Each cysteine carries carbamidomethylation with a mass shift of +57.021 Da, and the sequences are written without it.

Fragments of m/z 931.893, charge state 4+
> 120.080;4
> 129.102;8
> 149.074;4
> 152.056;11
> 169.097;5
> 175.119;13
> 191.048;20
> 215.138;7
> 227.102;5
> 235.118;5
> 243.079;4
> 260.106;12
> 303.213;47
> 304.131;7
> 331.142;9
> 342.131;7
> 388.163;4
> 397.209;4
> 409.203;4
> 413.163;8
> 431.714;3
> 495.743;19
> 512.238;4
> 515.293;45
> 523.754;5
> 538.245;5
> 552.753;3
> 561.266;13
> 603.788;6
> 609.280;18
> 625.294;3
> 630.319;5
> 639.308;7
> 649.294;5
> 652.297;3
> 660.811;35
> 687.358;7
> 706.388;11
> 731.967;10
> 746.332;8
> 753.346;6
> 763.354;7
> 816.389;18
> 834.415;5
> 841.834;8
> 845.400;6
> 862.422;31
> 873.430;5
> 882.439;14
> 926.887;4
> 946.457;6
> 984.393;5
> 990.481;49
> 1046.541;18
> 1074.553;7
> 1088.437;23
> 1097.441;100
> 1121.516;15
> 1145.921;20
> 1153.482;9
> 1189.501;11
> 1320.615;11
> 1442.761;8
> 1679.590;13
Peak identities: none made
Peptide call: unassigned

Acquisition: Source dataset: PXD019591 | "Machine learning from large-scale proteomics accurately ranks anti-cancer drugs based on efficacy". Species sampled: Homo sapiens. Sample conditions: material: cancer cell line. The protein sample was treated with trypsin for digestion. The mass spectrometer used for acquisition was Q Exactive Plus.